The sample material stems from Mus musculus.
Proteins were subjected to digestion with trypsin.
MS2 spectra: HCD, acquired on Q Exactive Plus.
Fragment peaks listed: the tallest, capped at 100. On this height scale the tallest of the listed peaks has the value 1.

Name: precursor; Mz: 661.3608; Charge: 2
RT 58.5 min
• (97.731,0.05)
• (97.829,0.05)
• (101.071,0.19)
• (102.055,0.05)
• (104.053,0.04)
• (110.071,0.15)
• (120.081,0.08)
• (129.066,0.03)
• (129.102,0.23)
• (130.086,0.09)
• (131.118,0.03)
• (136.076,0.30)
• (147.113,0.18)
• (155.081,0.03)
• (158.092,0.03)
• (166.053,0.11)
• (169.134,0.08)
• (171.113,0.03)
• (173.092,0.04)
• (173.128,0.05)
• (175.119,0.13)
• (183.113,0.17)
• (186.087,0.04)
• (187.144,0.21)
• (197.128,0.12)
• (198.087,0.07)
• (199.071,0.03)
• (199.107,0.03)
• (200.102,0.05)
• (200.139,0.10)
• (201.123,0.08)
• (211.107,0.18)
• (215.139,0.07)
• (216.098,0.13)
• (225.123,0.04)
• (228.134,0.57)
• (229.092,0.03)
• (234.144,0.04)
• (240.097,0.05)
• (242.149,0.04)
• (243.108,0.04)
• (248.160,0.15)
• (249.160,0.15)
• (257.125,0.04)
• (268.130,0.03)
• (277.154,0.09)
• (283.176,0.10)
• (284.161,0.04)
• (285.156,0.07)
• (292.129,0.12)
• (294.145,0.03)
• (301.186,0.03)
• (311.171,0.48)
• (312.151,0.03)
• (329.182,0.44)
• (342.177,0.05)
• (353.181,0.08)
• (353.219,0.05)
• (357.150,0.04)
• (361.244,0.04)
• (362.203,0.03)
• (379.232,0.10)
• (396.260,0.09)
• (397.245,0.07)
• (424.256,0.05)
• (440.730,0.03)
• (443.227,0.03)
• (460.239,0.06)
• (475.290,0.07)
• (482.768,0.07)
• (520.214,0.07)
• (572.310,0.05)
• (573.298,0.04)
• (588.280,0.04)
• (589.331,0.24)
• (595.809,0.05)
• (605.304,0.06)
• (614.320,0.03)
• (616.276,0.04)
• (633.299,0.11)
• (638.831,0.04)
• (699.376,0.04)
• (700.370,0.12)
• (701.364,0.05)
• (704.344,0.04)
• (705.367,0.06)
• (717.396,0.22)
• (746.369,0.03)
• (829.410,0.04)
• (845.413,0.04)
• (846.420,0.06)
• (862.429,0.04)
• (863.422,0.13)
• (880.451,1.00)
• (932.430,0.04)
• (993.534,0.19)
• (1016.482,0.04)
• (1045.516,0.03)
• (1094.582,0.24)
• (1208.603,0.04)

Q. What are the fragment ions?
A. 147.113 = y1 +K, 248.160 = y2 +T, 361.244 = y3 +L, 475.290 = y4 +N, 589.331 = y5 +N, 880.451 = y7 +YQ, 440.730 = y7++, 993.534 = y8 +I, 1094.582 = y9 +T, 228.134 = b2 +LN, 329.182 = b3 +T, 129.102 = y1-H2O, 130.086 = y1-NH3, 699.376 = y6-H2O, 863.422 = y7-NH3, 595.809 = y10-H2O++, 211.107 = b2-NH3, 311.171 = b3-H2O, 312.151 = b3-NH3, 424.256 = b4-H2O, 200.139 = a2, 301.186 = a3, 187.144 = int(TI-CO), 197.128 = int(TI-H2O), 198.087 = int(NT-H2O), 215.139 = int(TI), 216.098 = int(NT), 229.092 = int(NN), 243.108 = int(QN), 249.160 = int(IY-CO), 277.154 = int(IY), 292.129 = int(YQ), 342.177 = int(NNL), 357.150 = int(QNN), 443.227 = int(NNLT), 520.214 = int(YQNN), 101.071 = imm. Q, 136.076 = imm. Y

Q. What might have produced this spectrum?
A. LNTIYQNNLTK
Estimated confidence: 0.99